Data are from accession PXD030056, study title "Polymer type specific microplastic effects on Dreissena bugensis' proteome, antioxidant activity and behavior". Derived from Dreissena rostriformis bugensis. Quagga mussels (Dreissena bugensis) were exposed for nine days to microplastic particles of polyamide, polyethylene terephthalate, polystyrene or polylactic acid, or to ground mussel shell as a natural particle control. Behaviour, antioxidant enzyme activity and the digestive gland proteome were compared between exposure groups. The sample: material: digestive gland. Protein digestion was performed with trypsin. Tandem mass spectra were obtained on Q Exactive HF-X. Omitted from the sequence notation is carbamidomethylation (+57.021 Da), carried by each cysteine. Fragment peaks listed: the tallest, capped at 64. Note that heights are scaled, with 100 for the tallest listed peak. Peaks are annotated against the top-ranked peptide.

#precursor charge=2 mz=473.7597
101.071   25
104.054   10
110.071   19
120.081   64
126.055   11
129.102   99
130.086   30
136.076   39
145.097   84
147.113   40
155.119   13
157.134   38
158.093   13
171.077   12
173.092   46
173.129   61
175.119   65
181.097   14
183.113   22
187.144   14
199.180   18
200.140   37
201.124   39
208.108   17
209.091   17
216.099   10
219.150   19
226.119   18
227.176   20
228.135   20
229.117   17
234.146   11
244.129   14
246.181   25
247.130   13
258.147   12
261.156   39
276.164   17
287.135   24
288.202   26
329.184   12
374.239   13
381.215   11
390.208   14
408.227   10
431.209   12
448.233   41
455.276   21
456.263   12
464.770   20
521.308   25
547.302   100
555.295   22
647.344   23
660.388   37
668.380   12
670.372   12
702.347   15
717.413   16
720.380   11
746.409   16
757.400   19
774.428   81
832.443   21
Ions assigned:
ion	m/z
y4+	547.302
a2+	145.097
y6+	774.428
y1+	175.119
b2+	173.092
y3+	448.233
y5+	660.388
y2+	288.202
b3+	287.135
y6-NH3+	757.400
y1-NH3+	158.093
y3-NH3+	431.209
Peptide: TANIVCLR, 99%
Bond coverage: 6 of 7
From protein: Hypoxia up-regulated protein 1 (DPMN_127647, A0A9D4GY04)
Location: 59-66